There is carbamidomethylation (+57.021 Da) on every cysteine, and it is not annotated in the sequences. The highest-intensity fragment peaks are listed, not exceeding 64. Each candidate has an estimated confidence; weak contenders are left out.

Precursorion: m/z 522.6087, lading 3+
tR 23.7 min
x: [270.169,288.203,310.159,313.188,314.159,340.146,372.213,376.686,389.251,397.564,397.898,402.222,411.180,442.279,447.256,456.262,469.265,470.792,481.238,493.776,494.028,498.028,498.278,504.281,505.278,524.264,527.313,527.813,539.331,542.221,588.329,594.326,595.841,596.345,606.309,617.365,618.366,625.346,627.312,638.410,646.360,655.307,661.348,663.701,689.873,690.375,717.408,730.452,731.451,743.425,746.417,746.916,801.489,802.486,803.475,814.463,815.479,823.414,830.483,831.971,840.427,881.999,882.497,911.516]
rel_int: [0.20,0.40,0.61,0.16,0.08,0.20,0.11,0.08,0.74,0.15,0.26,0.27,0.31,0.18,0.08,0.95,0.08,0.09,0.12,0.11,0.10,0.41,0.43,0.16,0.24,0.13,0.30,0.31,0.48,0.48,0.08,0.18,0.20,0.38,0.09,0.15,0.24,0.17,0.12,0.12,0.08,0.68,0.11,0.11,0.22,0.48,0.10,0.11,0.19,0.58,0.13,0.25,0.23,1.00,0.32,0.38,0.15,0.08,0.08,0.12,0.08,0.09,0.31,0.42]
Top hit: MAHAMLPAK(bio)TIR (prob. 90%)
Modified residues: biotinylation on K9
Formula: C68H116N20O16S3
Calculated monoisotopic mass: 1564.8040 Da
Precursor mass error: +0.2 ppm
Share of listed intensity explained: 34%
Bond coverage: 8 of 11
Protein: Serine/threonine protein kinase (MXAN_6570, Q1CY31)
Position in protein: 374-385
Precursor neutral mass: 1564.804 Da
Fragment ions: 288.203 y2 | 389.251 y3 | 743.425 y4 | 372.213 y4^2 | 814.463 y5 | 911.516 y6 | 456.262 y6^2 | 340.146 b3 | 411.180 b4 | 542.221 b5 | 655.307 b6 | 376.686 b7^2 | 447.256 y6-H2O^2 | 627.312 a6

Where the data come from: This sample is of Myxococcus xanthus origin. Sample details: material: cells; treatment: biotin 100 µM and cephalexin 35 µg/ml; time: 4 h; medium: 1% CTT liquid medium; extract: streptavidin enrichment of biotinylated proteins, on-bead tryptic digest. Cleaved with trypsin. Instrument: Orbitrap Exploris 480, HCD.